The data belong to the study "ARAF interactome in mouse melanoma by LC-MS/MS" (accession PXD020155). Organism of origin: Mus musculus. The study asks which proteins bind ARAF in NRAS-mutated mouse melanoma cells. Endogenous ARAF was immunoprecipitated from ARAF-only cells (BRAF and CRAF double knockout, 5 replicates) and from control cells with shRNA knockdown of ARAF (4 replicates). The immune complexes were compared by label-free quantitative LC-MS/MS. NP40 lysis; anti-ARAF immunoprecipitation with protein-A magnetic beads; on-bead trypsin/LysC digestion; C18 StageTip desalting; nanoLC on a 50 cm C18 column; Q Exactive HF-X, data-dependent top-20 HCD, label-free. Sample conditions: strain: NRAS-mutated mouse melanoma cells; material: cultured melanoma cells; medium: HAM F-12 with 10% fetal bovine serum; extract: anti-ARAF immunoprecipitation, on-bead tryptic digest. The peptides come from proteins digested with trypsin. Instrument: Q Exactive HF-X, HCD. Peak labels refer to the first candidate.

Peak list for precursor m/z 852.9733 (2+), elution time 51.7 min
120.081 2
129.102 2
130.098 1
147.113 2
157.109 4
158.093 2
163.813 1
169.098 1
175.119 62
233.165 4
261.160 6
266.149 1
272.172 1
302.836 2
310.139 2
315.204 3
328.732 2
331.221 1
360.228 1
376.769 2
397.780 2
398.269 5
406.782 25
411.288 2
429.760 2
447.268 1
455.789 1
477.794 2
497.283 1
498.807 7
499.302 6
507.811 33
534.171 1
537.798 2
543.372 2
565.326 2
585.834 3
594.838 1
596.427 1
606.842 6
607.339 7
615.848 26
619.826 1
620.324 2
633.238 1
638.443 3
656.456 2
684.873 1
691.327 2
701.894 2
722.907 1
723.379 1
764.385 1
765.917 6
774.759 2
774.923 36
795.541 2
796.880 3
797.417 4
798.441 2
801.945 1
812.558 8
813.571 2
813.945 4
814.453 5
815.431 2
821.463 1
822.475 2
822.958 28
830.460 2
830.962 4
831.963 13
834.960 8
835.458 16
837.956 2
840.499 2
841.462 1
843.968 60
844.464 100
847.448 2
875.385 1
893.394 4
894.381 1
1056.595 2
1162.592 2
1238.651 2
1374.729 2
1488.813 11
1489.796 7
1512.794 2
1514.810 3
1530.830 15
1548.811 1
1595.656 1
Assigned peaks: y1 = 175.119, y2 = 331.221, y4 = 543.372, y6 = 812.558, y8²⁺ = 507.811, y9²⁺ = 565.326, y10²⁺ = 615.848, b2 = 261.160, b3 = 360.228, b6 = 691.327, b8 = 893.394, b12 = 1374.729, b13 = 1530.830, b13²⁺ = 765.917, y1-H2O = 157.109, y1-NH3 = 158.093, y8-H2O²⁺ = 498.807, y8-NH3²⁺ = 499.302, y10-H2O²⁺ = 606.842, y10-NH3²⁺ = 607.339, b8-H2O = 875.385, a2 = 233.165, prec-H2O²⁺ = 843.968, prec-NH3²⁺ = 844.464, immonium F = 120.081
First choice: IFVDTDSDIRLVRR, probability 99%
Modified residues: none
Molecular formula: C74H125N23O23
Monoisotopic mass: 1703.9319 Da
Precursor error: +0.1 ppm
Explained intensity: 59%